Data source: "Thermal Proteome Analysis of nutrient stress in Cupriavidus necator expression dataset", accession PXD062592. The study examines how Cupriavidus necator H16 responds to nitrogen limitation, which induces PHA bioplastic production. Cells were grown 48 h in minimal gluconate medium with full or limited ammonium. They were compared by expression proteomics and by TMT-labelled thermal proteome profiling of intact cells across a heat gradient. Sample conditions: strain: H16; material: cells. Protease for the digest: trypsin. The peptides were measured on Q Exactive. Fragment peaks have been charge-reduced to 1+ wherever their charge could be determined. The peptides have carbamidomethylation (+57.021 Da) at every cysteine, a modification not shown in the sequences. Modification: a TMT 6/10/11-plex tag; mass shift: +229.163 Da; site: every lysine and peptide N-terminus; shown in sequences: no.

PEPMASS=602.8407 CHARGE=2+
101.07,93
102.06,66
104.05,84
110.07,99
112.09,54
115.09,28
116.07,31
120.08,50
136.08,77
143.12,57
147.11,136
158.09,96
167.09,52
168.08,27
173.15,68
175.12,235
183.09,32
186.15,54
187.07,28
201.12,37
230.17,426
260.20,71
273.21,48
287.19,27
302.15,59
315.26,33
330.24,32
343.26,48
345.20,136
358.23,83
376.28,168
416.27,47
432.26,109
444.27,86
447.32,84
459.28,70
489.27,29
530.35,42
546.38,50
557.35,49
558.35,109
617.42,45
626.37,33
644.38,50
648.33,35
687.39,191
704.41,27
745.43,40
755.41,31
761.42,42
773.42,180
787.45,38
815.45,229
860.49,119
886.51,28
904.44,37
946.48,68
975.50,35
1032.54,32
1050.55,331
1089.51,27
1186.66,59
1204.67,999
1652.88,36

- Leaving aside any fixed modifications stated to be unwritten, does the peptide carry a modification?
  No.

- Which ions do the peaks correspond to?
  102.06  immonium E
112.09  immonium R-17
158.09  y1-17
175.12  y1
230.17  cleaved tag
302.15  y3-17
345.20  b1
416.27  a2
432.26  y4
444.27  b2
557.35  b3
626.37  b4-18
644.38  b4
648.33  y6
745.43  a5
755.41  b5-18
761.42  y7
773.42  b5
860.49  y8
886.51  b6
1204.67  precursor

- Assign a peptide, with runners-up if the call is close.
  DVISEIGSR
P(correct): 99%

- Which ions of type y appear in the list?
  y1, y4, y6, y7 and y8.

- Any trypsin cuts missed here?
  Zero.

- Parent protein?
  UvrABC system protein A (uvrA2, Q0K0W6), residues 1411 to 1419.

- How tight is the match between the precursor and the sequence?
  The calculated m/z comes out at 602.8404, for an error of +0.5 ppm.